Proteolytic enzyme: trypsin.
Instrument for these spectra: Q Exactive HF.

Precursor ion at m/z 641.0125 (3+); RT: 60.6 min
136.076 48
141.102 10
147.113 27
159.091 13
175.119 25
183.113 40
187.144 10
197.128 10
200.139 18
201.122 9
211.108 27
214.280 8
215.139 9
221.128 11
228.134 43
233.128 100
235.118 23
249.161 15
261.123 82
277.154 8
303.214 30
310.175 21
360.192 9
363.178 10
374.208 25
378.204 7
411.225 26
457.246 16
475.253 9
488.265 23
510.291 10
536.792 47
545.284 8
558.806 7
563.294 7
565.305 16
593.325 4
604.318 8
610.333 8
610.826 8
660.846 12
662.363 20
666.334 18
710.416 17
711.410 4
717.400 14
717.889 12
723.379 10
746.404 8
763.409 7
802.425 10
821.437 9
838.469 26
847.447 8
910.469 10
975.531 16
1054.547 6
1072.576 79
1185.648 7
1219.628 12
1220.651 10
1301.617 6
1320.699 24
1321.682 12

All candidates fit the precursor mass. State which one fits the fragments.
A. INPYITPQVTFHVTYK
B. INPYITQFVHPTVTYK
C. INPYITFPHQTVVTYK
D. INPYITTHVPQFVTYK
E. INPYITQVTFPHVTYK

(C)
For the b and y ions, the match counts are 11 for A, 11 for B, 17 for C, 11 for D and 11 for E.

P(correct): 0.99
Peak identities: 136.076 immonium Y | 147.113 y1 | 183.113 int TV-H2O | 187.144 int IT-CO | 197.128 int IT-H2O | 200.139 a2 | 201.122 int TV | 211.108 b2-NH3 | 215.139 int IT | 228.134 b2 | 233.128 int PY-CO | 235.118 int PH | 249.161 int YI-CO | 261.123 int PY | 277.154 int YI | 310.175 y2 | 360.192 int YIT-H2O | 363.178 int PHQ | 374.208 int PYI | 378.204 int YIT | 411.225 y3 | 475.253 int PYIT | 488.265 y8^2+ | 510.291 y4 | 536.792 y9^2+ | 563.294 int PHQTV | 565.305 y14^3+ | 610.333 y10^2+ | 660.846 y11^2+ | 662.363 int PHQTVV | 710.416 y6 | 717.400 y12^2+ | 821.437 y7-NH3 | 838.469 y7 | 847.447 y14^2+ | 975.531 y8 | 1054.547 y9-H2O | 1072.576 y9 | 1219.628 y10 | 1320.699 y11